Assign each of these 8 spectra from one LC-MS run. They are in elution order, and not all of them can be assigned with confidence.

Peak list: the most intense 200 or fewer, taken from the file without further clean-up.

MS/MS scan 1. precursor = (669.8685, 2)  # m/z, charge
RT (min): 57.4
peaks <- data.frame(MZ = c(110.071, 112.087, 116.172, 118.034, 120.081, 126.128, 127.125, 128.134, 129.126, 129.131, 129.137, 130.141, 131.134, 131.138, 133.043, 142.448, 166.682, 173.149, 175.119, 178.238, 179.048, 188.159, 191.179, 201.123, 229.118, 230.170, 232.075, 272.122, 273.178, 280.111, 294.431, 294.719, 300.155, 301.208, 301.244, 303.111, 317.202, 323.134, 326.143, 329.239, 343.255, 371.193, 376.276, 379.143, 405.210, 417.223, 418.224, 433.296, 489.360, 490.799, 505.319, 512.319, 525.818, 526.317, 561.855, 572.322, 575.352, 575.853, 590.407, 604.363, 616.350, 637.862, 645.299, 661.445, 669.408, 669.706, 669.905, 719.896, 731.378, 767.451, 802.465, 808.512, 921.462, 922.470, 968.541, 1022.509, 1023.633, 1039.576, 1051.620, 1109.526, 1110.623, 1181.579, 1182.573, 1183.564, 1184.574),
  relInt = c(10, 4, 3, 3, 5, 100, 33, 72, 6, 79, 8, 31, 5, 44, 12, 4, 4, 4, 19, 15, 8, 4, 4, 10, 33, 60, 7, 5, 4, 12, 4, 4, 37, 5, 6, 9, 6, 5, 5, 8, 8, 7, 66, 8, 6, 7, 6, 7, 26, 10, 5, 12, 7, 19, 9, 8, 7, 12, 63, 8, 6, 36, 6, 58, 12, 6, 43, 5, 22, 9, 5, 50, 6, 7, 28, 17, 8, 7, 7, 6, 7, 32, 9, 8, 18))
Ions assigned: 376.276 [y1 +K[+229.1629]] | 489.360 [y2 +I] | 590.407 [y3 +T] | 661.445 [y4 +A] | 808.512 [y5 +F] | 968.541 [y6 +C[+57.0215]] | 1039.576 [y7 +A] | 1110.623 [y8 +A] | 229.118 [b2 +VE] | 300.155 [b3 +A] | 371.193 [b4 +A] | 201.123 [a2] | 232.075 [AC[+57.0215] internal] | 272.122 [EAA internal] | 303.111 [AAC[+57.0215] internal] | 379.143 [AC[+57.0215]F internal] | 120.081 [Imm-F] | 133.043 [Imm-C(cam)] | 230.170 [cleaved tag] | 126.128 [tag reporter] | 127.125 [tag reporter] | 128.134 [tag reporter] | 129.126 [tag reporter] | 129.131 [tag reporter] | 129.137 [tag reporter] | 130.141 [tag reporter] | 131.134 [tag reporter] | 131.138 [tag reporter]
Proposed sequence: VEAAC[+57.0215]FATIK[+229.1629]
Probability: 99%
Competing matches: none close

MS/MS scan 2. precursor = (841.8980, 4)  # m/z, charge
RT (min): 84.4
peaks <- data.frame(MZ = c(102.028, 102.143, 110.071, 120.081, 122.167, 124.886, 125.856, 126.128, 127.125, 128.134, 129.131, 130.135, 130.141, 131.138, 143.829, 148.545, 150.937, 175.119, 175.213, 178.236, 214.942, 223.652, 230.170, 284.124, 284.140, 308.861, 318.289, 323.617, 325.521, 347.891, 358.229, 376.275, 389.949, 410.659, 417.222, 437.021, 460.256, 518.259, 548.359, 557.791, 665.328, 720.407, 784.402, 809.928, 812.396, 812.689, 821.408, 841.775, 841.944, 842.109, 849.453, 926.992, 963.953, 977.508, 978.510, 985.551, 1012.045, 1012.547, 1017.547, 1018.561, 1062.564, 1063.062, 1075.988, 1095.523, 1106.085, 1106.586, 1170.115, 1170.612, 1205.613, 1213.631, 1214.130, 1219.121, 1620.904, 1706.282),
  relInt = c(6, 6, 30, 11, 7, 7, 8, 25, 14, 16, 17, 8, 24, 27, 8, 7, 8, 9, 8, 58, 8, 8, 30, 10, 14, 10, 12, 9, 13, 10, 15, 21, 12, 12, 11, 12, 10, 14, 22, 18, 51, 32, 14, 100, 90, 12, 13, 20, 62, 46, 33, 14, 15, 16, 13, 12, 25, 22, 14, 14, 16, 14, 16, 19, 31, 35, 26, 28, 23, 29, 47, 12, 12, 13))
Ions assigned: 376.275 [y1 +K[+229.1629]] | 548.359 [y3 +TA] | 720.407 [y5 +GD] | 849.453 [y6 +E] | 977.508 [y7 +Q] | 557.791 [y8^2+ +H] | 963.953 [y17^2+] | 358.229 [b1 +[+229.1629]-Q] | 518.259 [b2 +C[+57.0215]] | 665.328 [b3 +F] | 812.396 [b4 +F] | 1095.523 [b6 +PW] | 784.402 [a4] | 110.071 [Imm-H] | 120.081 [Imm-F] | 230.170 [cleaved tag] | 126.128 [tag reporter] | 127.125 [tag reporter] | 128.134 [tag reporter] | 129.131 [tag reporter] | 130.135 [tag reporter] | 130.141 [tag reporter] | 131.138 [tag reporter] | 978.510 [y7 13C]
Proposed sequence: [+229.1629]-QC[+57.0215]FFPWVEN[+0.9840]GHSASSGQTHQEGDTAK[+229.1629]
Probability: 90%
Competing matches: none close

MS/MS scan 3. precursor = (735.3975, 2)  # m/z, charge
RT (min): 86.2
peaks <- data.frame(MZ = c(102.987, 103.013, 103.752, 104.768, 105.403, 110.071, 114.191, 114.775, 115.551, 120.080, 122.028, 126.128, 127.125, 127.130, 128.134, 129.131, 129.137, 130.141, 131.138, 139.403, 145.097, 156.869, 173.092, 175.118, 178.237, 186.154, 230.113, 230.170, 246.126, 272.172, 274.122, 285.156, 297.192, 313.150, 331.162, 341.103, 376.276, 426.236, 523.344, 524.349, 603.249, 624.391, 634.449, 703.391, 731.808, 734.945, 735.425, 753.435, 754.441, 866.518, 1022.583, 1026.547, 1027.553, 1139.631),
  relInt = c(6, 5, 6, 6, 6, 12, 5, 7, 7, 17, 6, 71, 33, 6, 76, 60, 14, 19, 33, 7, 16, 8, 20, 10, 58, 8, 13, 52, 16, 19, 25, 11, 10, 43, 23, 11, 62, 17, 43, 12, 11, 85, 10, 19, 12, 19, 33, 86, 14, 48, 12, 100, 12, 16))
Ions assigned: 376.276 [y1 +K[+229.1629]] | 523.344 [y2 +F] | 624.391 [y3 +T] | 753.435 [y4 +E] | 866.518 [y5 +L] | 1026.547 [y6 +C[+57.0215]] | 1139.631 [y7 +I] | 173.092 [b2 +TA] | 230.113 [b3 +G] | 331.162 [b4 +T] | 735.425 [y4-18] | 313.150 [b4-18] | 426.236 [b5-18] | 145.097 [a2] | 246.126 [IC[+57.0215]-28 internal] | 274.122 [IC[+57.0215] internal] | 120.080 [Imm-F] | 230.170 [cleaved tag] | 126.128 [tag reporter] | 127.125 [tag reporter] | 127.130 [tag reporter] | 128.134 [tag reporter] | 129.131 [tag reporter] | 129.137 [tag reporter] | 130.141 [tag reporter] | 131.138 [tag reporter] | 524.349 [y2 13C] | 754.441 [y4 13C] | 1027.553 [y6 13C]
Proposed sequence: TAGTIC[+57.0215]LETFK[+229.1629]
Probability: 99%
Competing matches: none close

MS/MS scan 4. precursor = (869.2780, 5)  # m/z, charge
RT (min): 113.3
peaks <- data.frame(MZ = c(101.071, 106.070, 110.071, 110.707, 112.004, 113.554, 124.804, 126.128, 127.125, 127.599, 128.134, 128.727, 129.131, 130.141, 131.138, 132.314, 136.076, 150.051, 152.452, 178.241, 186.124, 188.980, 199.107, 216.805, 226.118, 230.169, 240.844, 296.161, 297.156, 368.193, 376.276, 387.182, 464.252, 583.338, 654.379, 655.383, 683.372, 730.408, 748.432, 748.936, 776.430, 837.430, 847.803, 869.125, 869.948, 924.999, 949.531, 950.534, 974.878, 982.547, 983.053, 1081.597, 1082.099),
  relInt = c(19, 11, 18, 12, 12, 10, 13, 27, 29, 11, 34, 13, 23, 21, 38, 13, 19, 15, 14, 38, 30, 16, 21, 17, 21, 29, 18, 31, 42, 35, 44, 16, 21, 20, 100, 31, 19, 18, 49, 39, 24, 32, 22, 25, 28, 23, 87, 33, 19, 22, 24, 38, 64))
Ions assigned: 376.276 [y1 +K[+229.1629]] | 748.432 [y10^2+] | 982.547 [y15^2+] | 1081.597 [y17^2+ +PT] | 583.338 [b3 +[+229.1629]-QPQ] | 654.379 [b4 +A] | 949.531 [b7 +PPT] | 296.161 [PPT internal] | 297.156 [PQA internal] | 368.193 [PAQA internal] | 464.252 [PPTPA internal] | 101.071 [Imm-Q] | 110.071 [Imm-H] | 230.169 [cleaved tag] | 126.128 [tag reporter] | 127.125 [tag reporter] | 128.134 [tag reporter] | 129.131 [tag reporter] | 130.141 [tag reporter] | 131.138 [tag reporter] | 655.383 [b4 13C] | 748.936 [y10^2+ 13C] | 950.534 [b7 13C] | 983.053 [y15^2+ 13C] | 1082.099 [y17^2+ 13C]
Proposed sequence: [+229.1629]-QPQAPPTPQQTPPTPAQALPTPAQATPQHQQQLFLK[+229.1629] with an M+2 precursor
Probability: 60%
Competing matches: none close

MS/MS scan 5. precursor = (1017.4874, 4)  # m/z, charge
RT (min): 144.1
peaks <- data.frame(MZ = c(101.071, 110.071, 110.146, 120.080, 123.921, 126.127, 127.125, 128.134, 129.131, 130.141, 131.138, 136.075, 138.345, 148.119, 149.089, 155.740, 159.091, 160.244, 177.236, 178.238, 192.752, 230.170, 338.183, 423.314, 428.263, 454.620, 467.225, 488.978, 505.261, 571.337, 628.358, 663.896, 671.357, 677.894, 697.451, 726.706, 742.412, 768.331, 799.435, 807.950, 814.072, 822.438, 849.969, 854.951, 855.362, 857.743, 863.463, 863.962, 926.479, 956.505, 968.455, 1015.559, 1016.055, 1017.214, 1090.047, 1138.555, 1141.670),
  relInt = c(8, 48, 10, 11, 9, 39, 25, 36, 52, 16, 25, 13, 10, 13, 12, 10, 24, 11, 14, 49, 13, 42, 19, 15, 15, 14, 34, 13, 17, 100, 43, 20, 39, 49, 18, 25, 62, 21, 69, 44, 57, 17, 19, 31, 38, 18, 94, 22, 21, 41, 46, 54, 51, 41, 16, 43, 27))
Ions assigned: 338.183 [y2 +YR] | 467.225 [y3 +E] | 768.331 [y5 +WD] | 855.362 [y6 +S] | 968.455 [y7 +I] | 1138.555 [y9 +GL] | 1141.670 [b5] | 571.337 [b5^2+] | 628.358 [b6^2+ +N] | 677.894 [b7^2+ +V] | 742.412 [b8^2+ +E] | 799.435 [b9^2+ +N] | 863.463 [b10^2+ +Q] | 956.505 [b11^2+ +W] | 726.706 [b13^3+ +HE] | 814.072 [b15^3+ +FD] | 854.951 [b10-17^2+] | 101.071 [Imm-Q] | 110.071 [Imm-H] | 120.080 [Imm-F] | 136.075 [Imm-Y] | 159.091 [Imm-W] | 230.170 [cleaved tag] | 126.127 [tag reporter] | 127.125 [tag reporter] | 128.134 [tag reporter] | 129.131 [tag reporter] | 130.141 [tag reporter] | 131.138 [tag reporter] | 863.962 [b10^2+ 13C]
Proposed sequence: [+229.1629]-K[+229.1629]YIYDNVENQWHEFDMNQDGLISWDEYR with an M+1 precursor
Probability: 98%
Competing matches: none close

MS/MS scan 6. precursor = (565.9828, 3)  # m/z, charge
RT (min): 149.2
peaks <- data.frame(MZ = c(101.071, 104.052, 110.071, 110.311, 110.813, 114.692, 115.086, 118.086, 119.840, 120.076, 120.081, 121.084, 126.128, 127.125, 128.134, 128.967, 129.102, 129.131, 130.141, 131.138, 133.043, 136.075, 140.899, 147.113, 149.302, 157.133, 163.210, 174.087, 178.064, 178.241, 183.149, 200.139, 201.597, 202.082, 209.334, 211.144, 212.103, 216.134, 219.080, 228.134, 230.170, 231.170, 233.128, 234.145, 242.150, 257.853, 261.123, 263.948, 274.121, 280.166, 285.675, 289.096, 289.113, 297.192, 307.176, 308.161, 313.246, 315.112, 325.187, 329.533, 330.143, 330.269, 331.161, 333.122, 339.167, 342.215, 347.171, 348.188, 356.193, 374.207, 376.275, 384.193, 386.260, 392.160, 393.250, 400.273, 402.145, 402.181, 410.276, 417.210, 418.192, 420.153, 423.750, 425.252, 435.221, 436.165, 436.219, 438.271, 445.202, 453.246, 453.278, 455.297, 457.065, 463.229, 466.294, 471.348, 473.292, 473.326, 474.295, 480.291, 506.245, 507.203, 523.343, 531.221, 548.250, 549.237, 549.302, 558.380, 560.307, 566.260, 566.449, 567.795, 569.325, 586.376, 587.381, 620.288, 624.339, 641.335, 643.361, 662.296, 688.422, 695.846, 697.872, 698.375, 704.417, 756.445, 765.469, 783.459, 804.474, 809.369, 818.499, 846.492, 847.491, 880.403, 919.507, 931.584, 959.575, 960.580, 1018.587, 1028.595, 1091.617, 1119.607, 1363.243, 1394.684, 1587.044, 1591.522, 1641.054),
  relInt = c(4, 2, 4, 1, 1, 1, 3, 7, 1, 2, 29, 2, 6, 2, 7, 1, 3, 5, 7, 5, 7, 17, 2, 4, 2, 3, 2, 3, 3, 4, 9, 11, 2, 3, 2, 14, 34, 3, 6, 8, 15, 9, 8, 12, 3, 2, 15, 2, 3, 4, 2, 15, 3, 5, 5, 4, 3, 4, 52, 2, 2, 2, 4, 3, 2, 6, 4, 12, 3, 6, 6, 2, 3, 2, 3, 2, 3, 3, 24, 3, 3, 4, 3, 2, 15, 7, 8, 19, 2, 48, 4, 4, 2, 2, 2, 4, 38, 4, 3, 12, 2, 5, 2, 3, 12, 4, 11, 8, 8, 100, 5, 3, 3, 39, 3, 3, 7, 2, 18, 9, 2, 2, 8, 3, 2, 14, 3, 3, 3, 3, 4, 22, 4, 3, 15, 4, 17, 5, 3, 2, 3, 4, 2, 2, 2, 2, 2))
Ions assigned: 118.086 [y1 +V] | 231.170 [y2 +I] | 473.292 [b2 +DK[+229.1629]] | 586.376 [b3 +L] | 342.215 [b4^2+ +P] | 846.492 [b5 +Y] | 423.750 [b5^2+] | 959.575 [b6 +I] | 480.291 [b6^2+] | 1119.607 [b7 +C[+57.0215]] | 560.307 [b7^2+] | 624.339 [b8^2+ +Q] | 697.872 [b9^2+ +F] | 558.380 [a3] | 818.499 [a5] | 931.584 [a6] | 1091.617 [a7] | 347.171 [QFA internal] | 374.207 [LPY internal] | 402.181 [IC[+57.0215]Q internal] | 436.165 [C[+57.0215]QF internal] | 507.203 [C[+57.0215]QFA internal] | 662.296 [PYIC[+57.0215]Q internal] | 809.369 [PYIC[+57.0215]QF internal] | 101.071 [Imm-Q] | 120.081 [Imm-F] | 133.043 [Imm-C(cam)] | 136.075 [Imm-Y] | 230.170 [cleaved tag] | 126.128 [tag reporter] | 127.125 [tag reporter] | 128.134 [tag reporter] | 129.131 [tag reporter] | 130.141 [tag reporter] | 131.138 [tag reporter] | 121.084 [Imm-F 13C] | 474.295 [b2 13C] | 587.381 [b3 13C] | 698.375 [b9^2+ 13C] | 847.491 [b5 13C] | 960.580 [b6 13C]
Proposed sequence: DK[+229.1629]LPYIC[+57.0215]QFAIV
Probability: 99%
Competing matches: none close

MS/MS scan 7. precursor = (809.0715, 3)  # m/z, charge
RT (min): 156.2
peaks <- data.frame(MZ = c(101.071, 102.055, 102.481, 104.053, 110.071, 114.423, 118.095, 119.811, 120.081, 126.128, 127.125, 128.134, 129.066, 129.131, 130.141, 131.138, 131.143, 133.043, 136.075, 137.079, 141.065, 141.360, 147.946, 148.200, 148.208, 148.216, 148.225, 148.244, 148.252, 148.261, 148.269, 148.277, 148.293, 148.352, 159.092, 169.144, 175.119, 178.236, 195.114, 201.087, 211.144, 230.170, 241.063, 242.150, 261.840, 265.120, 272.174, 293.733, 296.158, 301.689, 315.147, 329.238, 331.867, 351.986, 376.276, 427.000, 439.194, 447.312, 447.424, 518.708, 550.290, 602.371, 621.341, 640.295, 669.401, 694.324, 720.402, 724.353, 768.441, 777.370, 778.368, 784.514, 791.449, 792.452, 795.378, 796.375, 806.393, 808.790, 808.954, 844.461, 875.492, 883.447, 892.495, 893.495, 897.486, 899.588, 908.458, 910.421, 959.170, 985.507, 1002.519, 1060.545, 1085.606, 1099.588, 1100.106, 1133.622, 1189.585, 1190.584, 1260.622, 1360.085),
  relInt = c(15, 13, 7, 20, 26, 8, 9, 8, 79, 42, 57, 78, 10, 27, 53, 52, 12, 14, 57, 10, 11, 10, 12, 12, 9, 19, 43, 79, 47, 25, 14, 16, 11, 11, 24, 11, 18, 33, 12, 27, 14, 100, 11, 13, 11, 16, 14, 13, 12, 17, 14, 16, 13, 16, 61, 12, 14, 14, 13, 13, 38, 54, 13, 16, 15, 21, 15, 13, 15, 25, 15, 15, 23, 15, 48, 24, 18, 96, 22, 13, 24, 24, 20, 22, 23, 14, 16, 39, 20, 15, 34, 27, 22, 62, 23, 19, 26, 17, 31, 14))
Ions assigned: 175.119 [y1 +R] | 768.441 [y6] | 897.486 [y7 +E] | 1060.545 [y8 +Y] | 1189.585 [y9 +E] | 1260.622 [y10 +A] | 694.324 [b4] | 795.378 [b5 +T] | 908.458 [b6 +L] | 777.370 [b5-18] | 844.461 [b6-64] | 101.071 [Imm-Q] | 102.055 [Imm-E] | 104.053 [Imm-M] | 120.081 [Imm-F] | 136.075 [Imm-Y] | 230.170 [cleaved tag] | 126.128 [tag reporter] | 127.125 [tag reporter] | 128.134 [tag reporter] | 129.131 [tag reporter] | 130.141 [tag reporter] | 131.138 [tag reporter] | 131.143 [tag reporter] | 137.079 [Imm-Y 13C] | 778.368 [b5-18 13C] | 796.375 [b5 13C] | 1190.584 [y9 13C]
Proposed sequence: [+229.1629]-ESTM[+15.9949]TLQQAEYEFLSFVR with an M+1 precursor
Probability: 99%
Competing matches: none close

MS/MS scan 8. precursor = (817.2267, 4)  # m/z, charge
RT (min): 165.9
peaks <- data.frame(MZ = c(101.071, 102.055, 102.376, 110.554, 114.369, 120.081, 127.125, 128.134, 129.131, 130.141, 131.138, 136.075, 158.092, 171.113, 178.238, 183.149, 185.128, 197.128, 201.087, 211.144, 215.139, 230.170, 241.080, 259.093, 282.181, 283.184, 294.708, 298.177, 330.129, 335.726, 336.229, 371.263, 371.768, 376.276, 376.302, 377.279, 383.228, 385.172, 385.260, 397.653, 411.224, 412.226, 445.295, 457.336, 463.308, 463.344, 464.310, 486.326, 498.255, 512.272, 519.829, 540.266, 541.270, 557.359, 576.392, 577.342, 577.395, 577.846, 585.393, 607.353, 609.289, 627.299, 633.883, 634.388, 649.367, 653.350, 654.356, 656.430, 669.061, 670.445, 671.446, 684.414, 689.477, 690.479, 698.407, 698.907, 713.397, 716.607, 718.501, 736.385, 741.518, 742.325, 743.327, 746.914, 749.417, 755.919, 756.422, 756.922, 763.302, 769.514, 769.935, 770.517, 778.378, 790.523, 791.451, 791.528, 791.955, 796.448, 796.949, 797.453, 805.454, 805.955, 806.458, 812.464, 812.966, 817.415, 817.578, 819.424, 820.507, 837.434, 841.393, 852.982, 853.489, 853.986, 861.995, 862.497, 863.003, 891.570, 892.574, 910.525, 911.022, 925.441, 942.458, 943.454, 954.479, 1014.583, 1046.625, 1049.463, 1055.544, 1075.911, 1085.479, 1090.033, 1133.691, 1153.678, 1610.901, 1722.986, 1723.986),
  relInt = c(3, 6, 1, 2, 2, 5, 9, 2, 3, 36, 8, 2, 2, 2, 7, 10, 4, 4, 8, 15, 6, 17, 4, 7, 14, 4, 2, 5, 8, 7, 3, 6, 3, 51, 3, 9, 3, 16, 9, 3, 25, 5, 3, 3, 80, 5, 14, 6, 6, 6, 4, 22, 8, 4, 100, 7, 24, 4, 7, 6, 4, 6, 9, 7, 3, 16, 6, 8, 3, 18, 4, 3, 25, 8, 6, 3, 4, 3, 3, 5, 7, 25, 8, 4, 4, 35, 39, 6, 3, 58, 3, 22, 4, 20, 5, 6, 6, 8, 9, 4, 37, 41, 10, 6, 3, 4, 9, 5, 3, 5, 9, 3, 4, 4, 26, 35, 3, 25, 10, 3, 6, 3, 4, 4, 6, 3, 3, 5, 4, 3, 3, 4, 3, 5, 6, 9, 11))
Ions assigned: 376.276 [y1 +K[+229.1629]] | 463.308 [y2 +S] | 576.392 [y3 +L] | 689.477 [y4 +I] | 790.523 [y5 +T] | 891.570 [y6 +T] | 1133.691 [y8 +EI] | 185.128 [b2 +LA] | 670.445 [b4 +QK[+229.1629]] | 335.726 [b4^2+] | 769.514 [b5 +V] | 385.260 [b5^2+] | 519.829 [b8^2+ +PTA] | 1153.678 [b9 +D] | 577.342 [b9^2+] | 633.883 [b10^2+ +L] | 698.407 [b11^2+ +E] | 755.919 [b12^2+ +D] | 805.454 [b13^2+ +V] | 1722.986 [b14 +L] | 861.995 [b14^2+] | 910.525 [b15^2+ +P] | 445.295 [y2-18] | 746.914 [b12-18^2+] | 796.448 [b13-18^2+] | 852.982 [b14-18^2+] | 741.518 [a5] | 183.149 [LP-28 internal] | 197.128 [VP internal] | 201.087 [AE internal] | 211.144 [LP internal] | 215.139 [IT internal] | 241.080 [EE-18 internal] | 259.093 [EE internal] | 282.181 [PLA internal] | 298.177 [VPT internal] | 330.129 [AEE internal] | 385.172 [PTAD internal] | 411.224 [PLAE internal] | 457.336 [K[+229.1629]V internal] | 486.326 [QK[+229.1629] internal] | 498.255 [PTADL internal] | 540.266 [PLAEE internal] | 557.359 [AQK[+229.1629] internal] | 585.393 [QK[+229.1629]V internal] | 627.299 [PTADLE internal] | 653.350 [PLAEEI internal] | 656.430 [AQK[+229.1629]V internal] | 101.071 [Imm-Q] | 102.055 [Imm-E] | 230.170 [cleaved tag] | 127.125 [tag reporter] | 128.134 [tag reporter] | 129.131 [tag reporter] | 130.141 [tag reporter] | 131.138 [tag reporter] | 283.184 [PLA internal 13C] | 336.229 [b4^2+ 13C] | 377.279 [y1 13C] | 412.226 [PLAE internal 13C] | 464.310 [y2 13C] | 541.270 [PLAEE internal 13C] | 577.395 [y3 13C] | 577.846 [b9^2+ 13C] | 634.388 [b10^2+ 13C] | 654.356 [PLAEEI internal 13C] | 671.446 [b4 13C] | 690.479 [y4 13C] | 698.907 [b11^2+ 13C] | 756.422 [b12^2+ 13C] | 756.922 [b12^2+ 13C2] | 770.517 [b5 13C] | 791.528 [y5 13C] | 796.949 [b13-18^2+ 13C] | 797.453 [b13-18^2+ 13C2] | 805.955 [b13^2+ 13C] | 806.458 [b13^2+ 13C2] | 853.489 [b14-18^2+ 13C] | 853.986 [b14-18^2+ 13C2] | 862.497 [b14^2+ 13C] | 863.003 [b14^2+ 13C2] | 892.574 [y6 13C] | 911.022 [b15^2+ 13C] | 1723.986 [b14 13C]
Proposed sequence: LAQK[+229.1629]VPTADLEDVLPLAEEITTILSK[+229.1629]
Probability: 99%
Competing matches: none close

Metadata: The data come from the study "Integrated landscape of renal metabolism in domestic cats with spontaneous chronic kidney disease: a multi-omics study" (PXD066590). Organism of origin: Felis catus. Sample conditions: material: kidney medulla. Digestion of the proteins employed trypsin. Acquired on Orbitrap Fusion Lumos.